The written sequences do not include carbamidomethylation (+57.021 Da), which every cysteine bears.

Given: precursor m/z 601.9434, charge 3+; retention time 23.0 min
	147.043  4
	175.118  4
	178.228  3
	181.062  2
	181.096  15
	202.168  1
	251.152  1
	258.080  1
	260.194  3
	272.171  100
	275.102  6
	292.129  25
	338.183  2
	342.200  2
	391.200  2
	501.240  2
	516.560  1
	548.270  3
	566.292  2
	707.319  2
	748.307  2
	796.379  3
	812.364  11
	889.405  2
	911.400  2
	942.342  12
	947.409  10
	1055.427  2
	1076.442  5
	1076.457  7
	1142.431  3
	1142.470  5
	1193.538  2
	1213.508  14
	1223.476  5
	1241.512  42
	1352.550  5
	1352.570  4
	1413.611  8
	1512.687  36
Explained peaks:
  175.118 y1
  272.171 y2
  275.102 b2-NH3
  292.129 b2
  338.183 int(SIH)
  391.200 b3
  501.240 y4
  707.319 y12++
  812.364 y14-NH3++
  947.409 y8
  1076.442 y9
  1213.508 y10
  1413.611 y12
  1512.687 y13
Candidate: YQVSIHETEDTNDPR (confidence 0.99)
Modified residues: none
Elemental formula: C75H114N22O30
Error: +0.7 ppm
Share of listed intensity explained: 63%
Backbone bonds with an ion: 8 of 14
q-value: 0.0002

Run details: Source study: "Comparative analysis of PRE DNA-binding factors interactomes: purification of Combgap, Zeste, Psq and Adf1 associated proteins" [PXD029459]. The sample was prepared from Drosophila melanogaster. The peptides come from proteins digested with trypsin. Analysis was carried out on Orbitrap Fusion Lumos.